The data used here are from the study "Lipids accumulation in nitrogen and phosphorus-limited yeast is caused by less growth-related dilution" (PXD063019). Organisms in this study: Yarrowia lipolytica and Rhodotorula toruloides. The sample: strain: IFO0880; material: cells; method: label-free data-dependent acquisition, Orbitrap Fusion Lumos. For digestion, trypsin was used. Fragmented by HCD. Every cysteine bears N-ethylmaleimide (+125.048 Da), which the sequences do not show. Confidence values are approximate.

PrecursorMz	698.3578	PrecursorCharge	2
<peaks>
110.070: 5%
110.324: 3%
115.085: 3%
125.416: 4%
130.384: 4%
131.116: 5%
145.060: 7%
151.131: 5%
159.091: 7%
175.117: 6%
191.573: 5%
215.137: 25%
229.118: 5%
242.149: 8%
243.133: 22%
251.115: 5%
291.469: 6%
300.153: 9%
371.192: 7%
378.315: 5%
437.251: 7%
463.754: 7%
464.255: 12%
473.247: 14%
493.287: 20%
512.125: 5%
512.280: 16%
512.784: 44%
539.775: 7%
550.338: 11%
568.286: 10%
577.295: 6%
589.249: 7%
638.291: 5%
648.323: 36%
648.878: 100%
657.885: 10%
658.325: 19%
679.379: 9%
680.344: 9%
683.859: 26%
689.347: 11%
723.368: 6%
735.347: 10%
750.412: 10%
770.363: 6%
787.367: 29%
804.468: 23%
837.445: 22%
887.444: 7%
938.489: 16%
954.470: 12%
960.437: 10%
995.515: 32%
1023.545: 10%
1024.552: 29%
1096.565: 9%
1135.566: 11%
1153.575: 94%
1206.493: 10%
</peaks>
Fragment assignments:
- y1, 175.117
- a2, 215.137
- b2, 243.133
- b3, 300.153
- y3, 437.251
- y10-H2O++, 539.775
- y4, 550.338
- y11-H2O++, 568.286
- y11++, 577.295
- y5, 679.379
- prec-H2O++, 689.347
- y6, 750.412
- y7, 837.445
- y8, 938.489
- y9, 995.515
- y10, 1096.565
- y11-H2O, 1135.566
- y11, 1153.575
Sequence: IEGTGTSAEIVYR
Probability correct: 0.99
Matched intensity: 36%
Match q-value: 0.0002
Observed mass: 1394.701 Da
Peptide ends: one end was not made by the enzyme
Order not shown by the fragments: I1-E2, V11-Y12